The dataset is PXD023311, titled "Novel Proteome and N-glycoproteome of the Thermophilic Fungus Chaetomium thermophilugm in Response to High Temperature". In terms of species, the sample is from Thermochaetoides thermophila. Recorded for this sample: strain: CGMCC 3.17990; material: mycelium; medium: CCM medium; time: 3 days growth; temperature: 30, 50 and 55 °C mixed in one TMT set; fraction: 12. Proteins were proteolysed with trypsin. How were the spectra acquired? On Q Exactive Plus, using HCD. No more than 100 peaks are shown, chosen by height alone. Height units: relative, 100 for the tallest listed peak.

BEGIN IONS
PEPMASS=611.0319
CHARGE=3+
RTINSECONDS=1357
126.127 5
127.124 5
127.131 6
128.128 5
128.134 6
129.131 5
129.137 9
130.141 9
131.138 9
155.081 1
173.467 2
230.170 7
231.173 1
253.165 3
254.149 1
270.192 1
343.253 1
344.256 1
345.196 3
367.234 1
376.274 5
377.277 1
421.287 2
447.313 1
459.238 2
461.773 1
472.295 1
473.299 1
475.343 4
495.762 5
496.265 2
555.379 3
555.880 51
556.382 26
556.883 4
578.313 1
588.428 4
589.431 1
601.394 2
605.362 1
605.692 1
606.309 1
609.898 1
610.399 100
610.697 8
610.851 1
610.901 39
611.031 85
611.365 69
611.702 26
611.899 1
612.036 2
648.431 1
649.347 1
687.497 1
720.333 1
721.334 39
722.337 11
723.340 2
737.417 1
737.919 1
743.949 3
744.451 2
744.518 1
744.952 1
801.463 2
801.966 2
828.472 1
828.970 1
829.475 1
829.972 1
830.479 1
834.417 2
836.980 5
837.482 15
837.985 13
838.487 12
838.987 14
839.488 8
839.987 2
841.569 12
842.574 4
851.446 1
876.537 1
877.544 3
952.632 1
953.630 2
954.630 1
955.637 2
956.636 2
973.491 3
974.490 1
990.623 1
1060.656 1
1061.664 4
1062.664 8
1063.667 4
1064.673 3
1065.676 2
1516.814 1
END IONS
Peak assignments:
tag reporter: 126.127
tag reporter: 127.124
tag reporter: 127.131
tag reporter: 128.128
tag reporter: 128.134
tag reporter: 129.131
tag reporter: 129.137
tag reporter: 130.141
tag reporter: 131.138
int PG: 155.081
cleaved tag: 230.170
cleaved tag iso1: 231.173
int PGV: 254.149
int LR: 270.192
b1: 345.196
int PGVI: 367.234
y1: 376.274
y1 iso1: 377.277
y6++: 421.287
b2: 459.238
y2: 475.343
b6++: 495.762
b6++ iso1: 496.265
y8++: 555.880
y8++ iso1: 556.382
y8++ iso2: 556.883
a3: 578.313
y3: 588.428
y3 iso1: 589.431
precursor-NH3+++: 605.362
precursor-NH3+++ iso1: 605.692
b3: 606.309
precursor+++: 611.031
precursor+++ iso1: 611.365
precursor+++ iso2: 611.702
precursor+++ iso3: 612.036
y4: 687.497
b4: 721.334
b4 iso1: 722.337
b4 iso2: 723.340
y11++: 743.949
y11++ iso1: 744.451
y5: 744.518
y11++ iso2: 744.952
b5: 834.417
y6: 841.569
y6 iso1: 842.574
b6-NH3: 973.491
b6-NH3 iso1: 974.490
Rank 1: [TMT6plex]-DNFDLRPGVIVK[TMT6plex]
Assignment confidence: 99%
Molecular formula: C78[13C]8H141N19[15N]2O22; Theoretical neutral mass: 1830.0769 Da; Error: -1.7 ppm; Bond coverage: 11 of 11; Source protein: S-adenosylmethionine synthase (CTHT_0009260, G0S098); Position in protein: 354-365; Protein's organism: Chaetomium thermophilum; Order not fixed by the main ion series: none